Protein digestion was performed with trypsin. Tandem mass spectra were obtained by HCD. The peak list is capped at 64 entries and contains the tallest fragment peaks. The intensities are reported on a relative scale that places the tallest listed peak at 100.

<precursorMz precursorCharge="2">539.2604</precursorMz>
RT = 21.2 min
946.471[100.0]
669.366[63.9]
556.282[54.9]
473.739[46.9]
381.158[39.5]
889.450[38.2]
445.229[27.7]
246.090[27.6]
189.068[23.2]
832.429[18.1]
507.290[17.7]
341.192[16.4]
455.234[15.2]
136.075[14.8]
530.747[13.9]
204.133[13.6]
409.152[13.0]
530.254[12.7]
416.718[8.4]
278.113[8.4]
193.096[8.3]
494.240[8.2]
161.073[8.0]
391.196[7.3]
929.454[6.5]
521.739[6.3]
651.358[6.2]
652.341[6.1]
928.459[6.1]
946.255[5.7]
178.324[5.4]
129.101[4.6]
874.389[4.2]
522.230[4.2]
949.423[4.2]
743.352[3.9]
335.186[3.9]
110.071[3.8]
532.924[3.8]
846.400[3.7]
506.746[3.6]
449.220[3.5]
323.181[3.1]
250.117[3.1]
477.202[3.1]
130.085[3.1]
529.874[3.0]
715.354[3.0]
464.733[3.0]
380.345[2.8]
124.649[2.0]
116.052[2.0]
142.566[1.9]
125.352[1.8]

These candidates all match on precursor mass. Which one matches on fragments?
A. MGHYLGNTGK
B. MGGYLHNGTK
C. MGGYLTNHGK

C - MGGYLTNHGK.

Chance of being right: 0.99
Assigned peaks:
Imm-H	110.071
y1-H2O	129.101
y1-NH3	130.085
Imm-Y	136.075
a2	161.073
b2	189.068
y2	204.133
b3	246.090
int GGY	278.113
y3-H2O	323.181
y6(2+)	335.186
y3	341.192
a4	381.158
int GGYL	391.196
b4	409.152
y7(2+)	416.718
y8(2+)	445.229
y4	455.234
y9-H2O(2+)	464.733
y9(2+)	473.739
precursor-H2O(2+)	530.254
precursor-NH3(2+)	530.747
y5	556.282
y6-H2O	651.358
y6-NH3	652.341
y6	669.366
y7	832.429
b8	874.389
y8	889.450
y9-H2O	928.459
y9	946.471